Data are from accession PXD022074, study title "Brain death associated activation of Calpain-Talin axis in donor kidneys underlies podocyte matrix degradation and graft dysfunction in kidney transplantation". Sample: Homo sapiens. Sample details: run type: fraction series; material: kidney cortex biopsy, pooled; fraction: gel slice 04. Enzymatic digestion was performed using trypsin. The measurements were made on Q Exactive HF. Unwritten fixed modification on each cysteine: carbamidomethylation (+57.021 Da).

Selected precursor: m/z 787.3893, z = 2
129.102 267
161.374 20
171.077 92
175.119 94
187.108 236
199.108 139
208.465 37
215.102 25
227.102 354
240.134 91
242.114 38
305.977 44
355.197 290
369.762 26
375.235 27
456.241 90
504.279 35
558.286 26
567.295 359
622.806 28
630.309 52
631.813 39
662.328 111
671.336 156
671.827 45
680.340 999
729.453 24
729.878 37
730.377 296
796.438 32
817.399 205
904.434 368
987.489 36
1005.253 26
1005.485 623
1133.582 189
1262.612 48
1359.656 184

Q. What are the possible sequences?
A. DVPEKTSSPEESIR - 99%

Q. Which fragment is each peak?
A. 175.119 [y1], 187.108 [a2], 199.108 [PE-28 internal], 215.102 [b2], 227.102 [PE internal], 355.197 [PEK internal], 375.235 [y3], 504.279 [y4], 558.286 [y10-18^2+], 567.295 [y10^2+], 622.806 [y11-18^2+], 630.309 [PEKTSS internal], 631.813 [y11^2+], 671.336 [y12-18^2+], 671.827 [y12-17^2+], 680.340 [y12^2+], 729.878 [y13^2+], 730.377 [y6], 817.399 [y7], 904.434 [y8], 987.489 [y9-18], 1005.485 [y9], 1133.582 [y10], 1262.612 [y11], 1359.656 [y12]

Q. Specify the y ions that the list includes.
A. y1, y3, y4, y6, y7, y8, y9, y10, y11, y12 and y13.

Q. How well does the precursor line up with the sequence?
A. Referenced to the computed m/z of 787.3888, the error is +0.6 ppm.

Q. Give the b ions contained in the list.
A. b2.

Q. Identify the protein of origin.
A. Talin-2 (TLN2, Q9Y4G6), residues 2165 to 2178.